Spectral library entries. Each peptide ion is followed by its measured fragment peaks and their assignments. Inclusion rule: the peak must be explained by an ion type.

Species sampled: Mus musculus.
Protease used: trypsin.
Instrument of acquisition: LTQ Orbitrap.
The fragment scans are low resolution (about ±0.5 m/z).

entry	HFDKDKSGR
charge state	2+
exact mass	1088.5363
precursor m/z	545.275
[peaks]
175.17   3 "y1"
257.02   26 "a2"
285.03   51 "b2"
319.10   6 "y3"
345.62   7 "y6++"
382.11   17 "b3-H2O"
383.15   3 "b3-H2O iso1"
400.16   16 "b3"
447.24   62 "y4"
448.24   13 "y4 iso1"
467.99   12 "y8-H2O++"
476.81   98 "y8++"
536.44   100 "p-H2O++"
562.28   23 "y5"
563.24   6 "y5 iso1"
625.25   26 "b5-H2O"
643.34   14 "b5"
644.39   4 "b5 iso1"
690.42   31 "y6"
691.38   16 "y6 iso1"
771.46   5 "b6"
787.41   3 "y7-H2O"
805.40   93 "y7"
934.42   4 "y8-H2O"
952.54   25 "y8"
953.46   9 "y8 iso1"
Certainty: confident, 99%

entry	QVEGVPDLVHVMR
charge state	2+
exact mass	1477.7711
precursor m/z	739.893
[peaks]
306.08   2 "y2"
396.20   2 "b4-H2O"
397.15   11 "b4-NH3"
483.98   10 "y8++"
485.28   4 "a5"
495.31   8 "b5-H2O"
496.29   10 "b5-NH3"
513.27   9 "b5"
514.30   2 "b5 iso1"
542.31   12 "y4"
543.50   3 "y4 iso1"
562.04   2 "y10++"
626.40   5 "y11++"
641.42   3 "y5"
707.43   5 "b7-H2O"
731.18   100 "p-H2O++"
754.51   6 "y6"
937.52   2 "b9"
966.62   94 "y8"
967.60   42 "y8 iso1"
1122.65   5 "y10"
1123.69   3 "y10 iso1"
1251.71   6 "y11"
1252.65   4 "y11 iso1"
Certainty: confident, 99%